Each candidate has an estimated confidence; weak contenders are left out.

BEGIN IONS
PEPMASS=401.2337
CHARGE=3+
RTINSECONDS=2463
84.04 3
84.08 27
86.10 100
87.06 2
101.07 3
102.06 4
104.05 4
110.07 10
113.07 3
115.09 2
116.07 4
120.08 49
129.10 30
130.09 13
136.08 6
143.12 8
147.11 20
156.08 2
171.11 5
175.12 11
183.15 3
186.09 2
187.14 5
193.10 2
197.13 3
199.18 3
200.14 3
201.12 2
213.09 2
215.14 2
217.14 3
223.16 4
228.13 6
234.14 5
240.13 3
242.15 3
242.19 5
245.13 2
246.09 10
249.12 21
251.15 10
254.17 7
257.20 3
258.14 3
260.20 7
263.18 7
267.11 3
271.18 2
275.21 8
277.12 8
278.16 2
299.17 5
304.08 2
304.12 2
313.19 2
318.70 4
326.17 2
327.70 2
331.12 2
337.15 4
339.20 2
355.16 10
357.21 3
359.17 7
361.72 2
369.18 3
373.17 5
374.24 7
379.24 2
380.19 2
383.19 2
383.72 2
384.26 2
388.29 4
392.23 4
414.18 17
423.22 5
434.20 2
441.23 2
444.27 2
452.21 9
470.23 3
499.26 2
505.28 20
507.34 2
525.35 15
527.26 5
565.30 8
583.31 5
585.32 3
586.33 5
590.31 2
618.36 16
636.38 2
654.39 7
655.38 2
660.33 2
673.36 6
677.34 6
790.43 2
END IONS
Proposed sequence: AVGAIISNEISK (prob. 0.90)
Elemental formula: C52H92N14O18; Theoretical neutral mass: 1200.6714 Da; Intensity explained: 36%; Bonds covered: 8 of 11; Observed mass: 1200.679 Da
Marked peaks:
imm E-H2O 84.04
imm K-NH3 84.08
imm L/I 86.10
imm N 87.06
imm E 102.06
y1-H2O 129.10
y1-NH3 130.09
a2 143.12
y1 147.11
b2 171.11
a3 200.14
b3 228.13
y2 234.14
int(GAI) 242.15
a4 271.18
b4 299.17
int(SNE) 331.12
y5 590.31
y6 677.34
y7 790.43

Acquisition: The biological material was derived from Maribacter sp. MAR_2009_72. Sample details: strain: MAR_2009_72 (DSM 29384); material: cells; medium: HaHa_100V with 0.3 g/L casamino acids; treatment: galactose; dose: 2 g/L; time: harvest at OD600 0.25. The proteins were cleaved with trypsin. Fragmentation: HCD; instrument: Q Exactive HF.